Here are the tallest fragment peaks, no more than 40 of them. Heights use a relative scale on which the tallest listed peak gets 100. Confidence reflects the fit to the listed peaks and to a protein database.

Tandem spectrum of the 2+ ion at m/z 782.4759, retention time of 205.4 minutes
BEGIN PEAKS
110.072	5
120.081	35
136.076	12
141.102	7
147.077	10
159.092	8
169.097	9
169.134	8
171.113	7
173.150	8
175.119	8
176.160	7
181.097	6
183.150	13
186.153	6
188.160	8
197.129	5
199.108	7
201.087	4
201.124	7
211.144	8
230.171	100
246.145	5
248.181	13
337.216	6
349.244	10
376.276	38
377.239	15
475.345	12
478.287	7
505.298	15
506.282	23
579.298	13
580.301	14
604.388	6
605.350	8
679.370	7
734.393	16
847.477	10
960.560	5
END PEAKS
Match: (tmt)-FEVELLEVK(tmt) (very high, 99%)
PTMs: a TMT 6/10/11-plex tag on the N-terminus and a TMT 6/10/11-plex tag on K9; Calculated mass: 1562.9325 Da; Precursor mass error: +3.0 ppm; Explained intensity: 56%; Backbone bonds with an ion: 8 of 8; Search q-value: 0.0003; Protein: peptidylprolyl isomerase (EHUX00137_LOCUS13067, A0A6V2PFQ0); Position in protein: 255-263; Residues whose order the peaks leave open: none
Assignments:
m/z 120.081: imm(F)
m/z 230.171: intact tag
m/z 349.244: a1
m/z 376.276: y1
m/z 377.239: b1
m/z 475.345: y2
m/z 478.287: a2
m/z 506.282: b2
m/z 604.388: y3
m/z 605.350: b3
m/z 734.393: b4
m/z 847.477: b5
m/z 960.560: b6

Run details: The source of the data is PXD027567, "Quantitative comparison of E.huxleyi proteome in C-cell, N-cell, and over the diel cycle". Material from Emiliania huxleyi was analysed. The digestion used trypsin. Fragmentation: HCD; instrument: Q Exactive HF.